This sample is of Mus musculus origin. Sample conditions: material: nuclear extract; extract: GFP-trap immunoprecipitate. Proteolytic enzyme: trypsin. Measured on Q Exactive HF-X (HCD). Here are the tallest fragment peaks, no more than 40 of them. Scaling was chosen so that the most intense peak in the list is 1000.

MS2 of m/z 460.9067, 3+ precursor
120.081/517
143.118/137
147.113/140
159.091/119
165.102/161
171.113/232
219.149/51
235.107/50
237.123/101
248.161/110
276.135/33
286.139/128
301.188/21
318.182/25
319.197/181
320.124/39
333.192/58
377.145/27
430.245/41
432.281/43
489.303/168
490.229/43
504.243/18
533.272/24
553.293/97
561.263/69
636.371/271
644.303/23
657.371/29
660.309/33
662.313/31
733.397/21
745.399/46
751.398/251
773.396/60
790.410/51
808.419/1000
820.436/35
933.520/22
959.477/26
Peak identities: 120.081 immonium F | 147.113 y1 | 159.091 immonium W | 276.135 b2 | 333.192 y2 | 553.293 y8++ | 660.309 int PDRYQ | 773.396 int PDRYQI
Proposed sequence: FQPDRYQIWK
Probability: 90%
Modified residues: none
Formula: C66H93N17O16
Monoisotopic mass: 1379.6986 Da
Error: -0.3 ppm
Explained intensity: 23%
Protein's organism: Mus musculus
Measured neutral mass: 1379.698 Da
Probable second peptide in the scan: IGDFGLATK [z=2] - 171.113 b2 | 248.161 y2 | 286.139 b3 | 319.197 y3 | 432.281 y4 | 489.303 y5 | 490.229 b5 | 636.371 y6 | 751.398 y7 | 808.419 y8